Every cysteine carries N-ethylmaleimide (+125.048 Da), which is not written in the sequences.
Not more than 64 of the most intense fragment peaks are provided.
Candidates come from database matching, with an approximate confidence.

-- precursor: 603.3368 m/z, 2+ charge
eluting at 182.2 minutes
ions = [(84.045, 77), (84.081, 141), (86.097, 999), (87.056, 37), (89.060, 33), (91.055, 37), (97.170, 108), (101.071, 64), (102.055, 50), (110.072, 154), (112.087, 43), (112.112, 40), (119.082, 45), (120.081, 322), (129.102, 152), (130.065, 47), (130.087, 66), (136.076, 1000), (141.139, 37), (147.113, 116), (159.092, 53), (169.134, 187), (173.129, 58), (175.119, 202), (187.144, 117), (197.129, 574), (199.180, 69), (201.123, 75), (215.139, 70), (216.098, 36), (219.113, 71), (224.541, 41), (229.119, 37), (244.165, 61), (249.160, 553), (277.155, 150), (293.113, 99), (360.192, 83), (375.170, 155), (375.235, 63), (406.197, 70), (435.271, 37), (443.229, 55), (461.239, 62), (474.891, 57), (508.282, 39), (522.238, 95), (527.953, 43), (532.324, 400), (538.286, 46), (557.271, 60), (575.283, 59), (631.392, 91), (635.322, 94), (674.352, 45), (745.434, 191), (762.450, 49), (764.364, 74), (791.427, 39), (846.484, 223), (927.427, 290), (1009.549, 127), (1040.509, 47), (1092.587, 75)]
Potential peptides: {"[+26.0157]-IGYTNVPFLR": "likely"}
Fragment ions:
y1 +R 175.119
y3 +FL 435.271
y4 +P 532.324
y5 +V 631.392
y6 +N 745.434
y7 +T 846.484
y8 +Y 1009.549
b2 +[+26.0157]-IG 197.129
b3 +Y 360.192
b4 +T 461.239
b5 +N 575.283
b6 +V 674.352
b4-H2O 443.229
b5-H2O 557.271
a1 112.112
a2 169.134
internal TN 216.098
immonium L/I 86.097
immonium N 87.056
immonium R-NH3 112.087
immonium F 120.081
immonium Y 136.076

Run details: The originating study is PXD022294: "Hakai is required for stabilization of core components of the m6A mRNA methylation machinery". Sample organism: Drosophila melanogaster. Recorded for this sample: strain: S2R+; material: cells; genotype: control knockdown (lacZ dsRNA). Proteins were proteolysed with trypsin. Tandem mass spectra were obtained on Q Exactive Plus by means of HCD fragmentation.